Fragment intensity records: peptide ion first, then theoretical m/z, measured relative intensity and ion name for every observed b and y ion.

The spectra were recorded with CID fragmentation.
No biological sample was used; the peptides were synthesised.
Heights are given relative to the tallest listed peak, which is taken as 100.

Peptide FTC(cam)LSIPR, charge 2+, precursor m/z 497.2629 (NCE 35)
    175.119[4.4] = y1
    236.648[0.1] = y4(2+)
    249.123[31.2] = b2
    272.172[75.0] = y2
    293.190[0.1] = y5(2+)
    373.205[79.3] = y6(2+)
    385.256[34.9] = y3
    409.154[23.6] = b3
    423.729[17.2] = y7(2+)
    472.288[80.4] = y4
    522.238[23.9] = b4
    585.372[43.9] = y5
    609.270[13.6] = b5
    722.354[17.5] = b6
    745.403[100.0] = y6
    819.407[1.0] = b7
    846.450[8.1] = y7

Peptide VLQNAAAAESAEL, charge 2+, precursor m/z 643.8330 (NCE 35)
    213.160[1.2] = b2
    261.145[12.5] = y2
    332.182[2.2] = y3
    341.218[7.6] = b3
    419.214[53.6] = y4
    455.261[13.5] = b4
    526.298[35.0] = b5
    548.256[55.6] = y5
    597.336[65.5] = b6
    619.293[71.7] = y6
    668.373[50.9] = b7
    690.330[66.6] = y7
    739.410[55.1] = b8
    761.368[35.4] = y8
    832.405[7.4] = y9
    868.452[100.0] = b9
    946.448[10.4] = y10
    955.484[8.8] = b10
    1026.521[22.5] = b11
    1074.506[0.6] = y11
    1155.564[18.5] = b12
    1187.590[0.1] = y12

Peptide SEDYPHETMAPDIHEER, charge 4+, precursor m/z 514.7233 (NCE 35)
    175.119[1.0] = y1
    190.759[0.3] = y4(3+)
    217.082[32.6] = b2
    217.106[32.6] = y3(2+)
    228.454[0.4] = y5(3+)
    266.796[0.7] = y6(3+)
    285.635[13.1] = y4(2+)
    299.147[0.6] = y7(3+)
    304.162[4.8] = y2
    322.826[0.1] = y8(3+)
    332.109[10.1] = b3
    342.177[100.0] = y5(2+)
    365.146[1.8] = b6(2+)
    366.506[0.6] = y9(3+)
    399.691[0.4] = y6(2+)
    400.189[0.4] = y10(3+)
    429.667[2.3] = b7(2+)
    433.204[9.7] = y3
    443.203[1.5] = y11(3+)
    448.217[14.4] = y7(2+)
    480.191[2.2] = b8(2+)
    483.736[4.5] = y8(2+)
    488.889[18.1] = y12(3+)
    495.172[5.9] = b4
    521.240[28.5] = y13(3+)
    541.896[1.6] = b14(3+)
    545.711[0.9] = b9(2+)
    549.256[3.3] = y9(2+)
    570.263[6.5] = y4
    581.229[3.8] = b10(2+)
    584.911[2.7] = b15(3+)
    592.225[0.7] = b5
    599.780[5.8] = y10(2+)
    629.756[1.1] = b11(2+)
    664.301[8.2] = y11(2+)
    683.347[1.0] = y5
    687.269[23.4] = b12(2+)
    729.284[1.1] = b6
    732.830[2.0] = y12(2+)
    743.811[0.6] = b13(2+)
    781.357[9.4] = y13(2+)
    798.374[0.9] = y6
    812.341[0.1] = b14(2+)
    858.326[0.3] = b7
    862.888[0.4] = y14(2+)
    895.427[3.5] = y7
    941.383[0.1] = b16(2+)
    959.374[0.5] = b8
    966.464[0.5] = y8
    1090.415[1.4] = b9
    1097.504[0.1] = y9
    1161.452[8.9] = b10
    1198.552[0.2] = y10
    1373.531[0.1] = b12

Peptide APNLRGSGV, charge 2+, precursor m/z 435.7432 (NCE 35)
    169.097[3.9] = b2
    175.108[3.1] = y2
    238.135[0.1] = y5(2+)
    262.140[0.4] = y3
    276.666[0.2] = b5(2+)
    283.140[1.4] = b3
    294.677[0.1] = y6(2+)
    305.177[0.1] = b6(2+)
    319.161[1.6] = y4
    348.693[1.5] = b7(2+)
    351.698[7.5] = y7(2+)
    377.204[3.0] = b8(2+)
    396.224[2.3] = b4
    400.225[100.0] = y8(2+)
    475.262[8.8] = y5
    552.325[5.7] = b5
    588.346[7.7] = y6
    609.347[1.2] = b6
    696.379[5.4] = b7
    702.389[23.0] = y7
    753.400[2.4] = b8
    799.442[2.0] = y8

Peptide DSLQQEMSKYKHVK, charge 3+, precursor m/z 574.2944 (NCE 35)
    203.066[6.9] = b2
    246.181[3.1] = y2
    256.171[1.1] = y4(2+)
    316.150[5.9] = b3
    337.703[1.7] = y5(2+)
    383.240[6.8] = y3
    444.209[6.2] = b4
    445.266[8.8] = y7(2+)
    510.787[21.6] = y8(2+)
    511.335[21.6] = y4
    572.267[0.3] = b5
    575.308[0.1] = y9(2+)
    639.337[60.6] = y10(2+)
    669.822[3.2] = b11(2+)
    674.398[8.2] = y5
    701.310[6.7] = b6
    703.366[100.0] = y11(2+)
    738.351[14.3] = b12(2+)
    759.909[91.8] = y12(2+)
    787.885[55.7] = b13(2+)
    802.493[2.9] = y6
    803.424[7.6] = y13(2+)
    832.351[1.4] = b7
    889.525[3.2] = y7
    919.383[2.7] = b8
    1020.566[2.4] = y8
    1047.478[0.5] = b9
    1149.609[0.7] = y9
    1210.541[1.6] = b10
    1277.667[0.3] = y10
    1338.636[1.0] = b11

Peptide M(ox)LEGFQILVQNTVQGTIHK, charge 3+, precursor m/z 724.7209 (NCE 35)
    261.127[7.7] = b2
    278.166[0.9] = y5(2+)
    284.172[1.0] = y2
    342.195[2.9] = y6(2+)
    390.169[8.4] = b3
    397.256[2.0] = y3
    442.253[1.0] = y8(2+)
    447.191[3.5] = b4
    498.303[1.6] = y4
    499.275[3.3] = y9(2+)
    555.325[7.4] = y5
    563.304[3.2] = y10(2+)
    594.259[6.7] = b5
    612.838[10.8] = y11(2+)
    669.380[16.3] = y12(2+)
    683.383[8.8] = y6
    782.452[6.5] = y7
    789.952[9.6] = y14(2+)
    835.402[13.3] = b7
    863.486[8.3] = y15(2+)
    883.500[9.8] = y8
    891.997[36.8] = y16(2+)
    948.486[9.5] = b8
    956.518[100.0] = y17(2+)
    997.543[4.6] = y9
    1013.060[13.6] = y18(2+)
    1013.525[13.6] = b18(2+)
    1047.554[2.7] = b9
    1125.601[3.5] = y10
    1175.613[1.1] = b10
    1224.670[1.9] = y11
    1390.703[0.2] = b12
    1450.838[0.3] = y13

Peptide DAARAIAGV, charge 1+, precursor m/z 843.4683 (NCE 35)
    246.145[0.1] = y3
    258.108[0.9] = b3
    359.229[0.3] = y4
    414.210[7.0] = b4
    430.266[0.3] = y5
    485.247[3.0] = b5
    586.367[2.0] = y6
    598.331[3.0] = b6
    657.404[3.7] = y7
    669.368[3.7] = b7
    726.389[5.2] = b8
    728.441[100.0] = y8

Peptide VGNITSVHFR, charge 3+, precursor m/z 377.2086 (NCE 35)
    157.097[6.1] = b2
    175.119[0.7] = y1
    230.127[2.2] = y3(2+)
    271.140[3.4] = b3
    279.661[2.8] = y4(2+)
    322.187[2.3] = y2
    323.177[3.6] = y5(2+)
    373.701[0.1] = y6(2+)
    384.224[0.9] = b4
    404.719[0.2] = b8(2+)
    430.243[8.7] = y7(2+)
    459.246[5.2] = y3
    485.272[0.4] = b5
    487.264[34.1] = y8(2+)
    515.775[100.0] = y9(2+)
    558.315[2.4] = y4
    572.304[0.5] = b6
    645.347[2.8] = y5
    671.372[0.1] = b7
    746.394[5.1] = y6
    808.431[0.1] = b8
    859.478[0.1] = y7

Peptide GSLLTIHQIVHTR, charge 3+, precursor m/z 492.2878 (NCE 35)
    145.061[0.8] = b2
    175.119[1.2] = y1
    207.116[1.3] = y3(2+)
    256.651[2.3] = y4(2+)
    258.145[11.2] = b3
    276.167[3.1] = y2
    313.193[0.5] = y5(2+)
    361.713[1.4] = b7(2+)
    371.229[7.1] = b4
    377.222[4.3] = y6(2+)
    413.226[15.1] = y3
    445.751[22.4] = y7(2+)
    472.277[5.9] = b5
    482.285[6.9] = b9(2+)
    502.293[22.3] = y8(2+)
    512.294[14.2] = y4
    531.819[1.8] = b10(2+)
    552.817[100.0] = y9(2+)
    585.361[1.4] = b6
    609.359[90.1] = y10(2+)
    625.378[6.5] = y5
    650.872[1.2] = b12(2+)
    665.901[52.3] = y11(2+)
    709.417[1.3] = y12(2+)
    722.420[1.7] = b7
    753.437[5.5] = y6
    850.478[1.7] = b8
    890.495[0.6] = y7
    963.562[1.5] = b9
    1003.580[0.1] = y8
    1062.631[0.5] = b10
    1199.690[0.1] = b11